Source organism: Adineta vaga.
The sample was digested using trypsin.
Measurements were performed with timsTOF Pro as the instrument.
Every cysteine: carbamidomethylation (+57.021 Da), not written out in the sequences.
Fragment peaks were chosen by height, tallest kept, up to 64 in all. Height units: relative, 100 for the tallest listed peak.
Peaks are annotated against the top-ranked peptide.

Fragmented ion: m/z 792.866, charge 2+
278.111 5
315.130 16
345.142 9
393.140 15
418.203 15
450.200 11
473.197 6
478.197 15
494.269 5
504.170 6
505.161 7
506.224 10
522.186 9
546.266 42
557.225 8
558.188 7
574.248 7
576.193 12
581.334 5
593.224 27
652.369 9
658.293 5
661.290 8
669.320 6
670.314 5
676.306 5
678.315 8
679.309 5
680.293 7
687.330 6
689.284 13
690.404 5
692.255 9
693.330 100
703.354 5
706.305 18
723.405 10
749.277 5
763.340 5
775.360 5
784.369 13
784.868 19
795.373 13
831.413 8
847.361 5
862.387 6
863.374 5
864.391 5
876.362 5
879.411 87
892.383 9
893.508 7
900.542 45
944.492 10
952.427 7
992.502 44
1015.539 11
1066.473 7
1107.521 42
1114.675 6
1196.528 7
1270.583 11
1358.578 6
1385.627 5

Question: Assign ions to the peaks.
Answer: {"418.203": "y3", "546.266": "y4", "693.330": "y5", "879.411": "y6", "992.502": "y7", "1107.521": "y8", "1270.583": "y9", "315.130": "b3", "478.197": "b4", "593.224": "b5", "706.305": "b6", "892.383": "b7", "676.306": "y5-NH3", "862.387": "y6-NH3", "576.193": "b5-NH3", "689.284": "b6-NH3", "450.200": "a4", "864.391": "a7", "393.140": "internal NYD", "506.224": "internal NYDL", "522.186": "internal ENYD"}

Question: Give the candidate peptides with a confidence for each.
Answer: AENYDLWFQNER (confidence 0.90)

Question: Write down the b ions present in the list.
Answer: b3, b4, b5, b6 and b7.

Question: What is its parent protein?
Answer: Uncharacterized protein (EDS130_LOCUS34269, A0A815IWW4, Adineta ricciae), residues 52 to 63 (not unique: other genes encoding it, 4).